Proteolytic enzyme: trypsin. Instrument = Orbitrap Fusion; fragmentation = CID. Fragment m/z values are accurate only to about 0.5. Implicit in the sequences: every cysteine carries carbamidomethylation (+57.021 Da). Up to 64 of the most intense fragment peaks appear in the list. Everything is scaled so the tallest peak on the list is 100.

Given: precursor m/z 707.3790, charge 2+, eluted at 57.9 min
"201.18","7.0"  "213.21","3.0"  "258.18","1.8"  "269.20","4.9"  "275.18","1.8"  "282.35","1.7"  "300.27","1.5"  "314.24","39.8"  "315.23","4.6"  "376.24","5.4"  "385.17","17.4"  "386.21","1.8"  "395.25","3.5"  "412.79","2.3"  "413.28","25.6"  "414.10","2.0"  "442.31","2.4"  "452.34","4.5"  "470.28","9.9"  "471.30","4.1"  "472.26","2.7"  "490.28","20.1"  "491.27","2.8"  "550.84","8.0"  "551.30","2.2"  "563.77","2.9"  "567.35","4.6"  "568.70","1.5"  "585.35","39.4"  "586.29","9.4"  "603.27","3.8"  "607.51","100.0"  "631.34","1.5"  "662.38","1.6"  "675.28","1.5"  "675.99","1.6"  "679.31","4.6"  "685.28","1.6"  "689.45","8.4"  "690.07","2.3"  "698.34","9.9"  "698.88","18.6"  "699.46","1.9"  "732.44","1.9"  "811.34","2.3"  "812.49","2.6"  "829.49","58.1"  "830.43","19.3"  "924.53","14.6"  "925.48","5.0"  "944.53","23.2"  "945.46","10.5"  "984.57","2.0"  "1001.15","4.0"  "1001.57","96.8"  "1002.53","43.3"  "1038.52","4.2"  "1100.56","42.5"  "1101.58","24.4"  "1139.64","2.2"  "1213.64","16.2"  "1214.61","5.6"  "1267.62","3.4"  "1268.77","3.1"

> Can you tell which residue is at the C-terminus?
That is lysine (K).

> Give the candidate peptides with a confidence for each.
TVIVGDPEINTQK, probability 99%

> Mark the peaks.
201.18	b2
258.18	y2-NH3
275.18	y2
314.24	b3
376.24	y3
385.17	a4
395.25	b4-H2O
413.28	b4
414.10	b4 M+1
442.31	a5
452.34	b5-H2O
470.28	b5
471.30	b5 M+1
490.28	y4
491.27	y4 M+1
550.84	y10^2
567.35	b6-H2O
585.35	b6
586.29	b6 M+1
603.27	y5
607.51	y11^2
698.34	precursor-H2O^2
811.34	b8
812.49	y7-NH3
829.49	y7
830.43	y7 M+1
924.53	b9
925.48	b9 M+1
944.53	y8
945.46	y8 M+1
1001.57	y9
1002.53	y9 M+1
1038.52	b10
1100.56	y10
1101.58	y10 M+1
1139.64	b11
1213.64	y11
1214.61	y11 M+1
1267.62	b12
1268.77	b12 M+1

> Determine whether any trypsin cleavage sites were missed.
Missed sites: 0.

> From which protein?
Nuclear migration protein nudC (AB1Y20_006413, A0AB34J353), residues 240 to 252.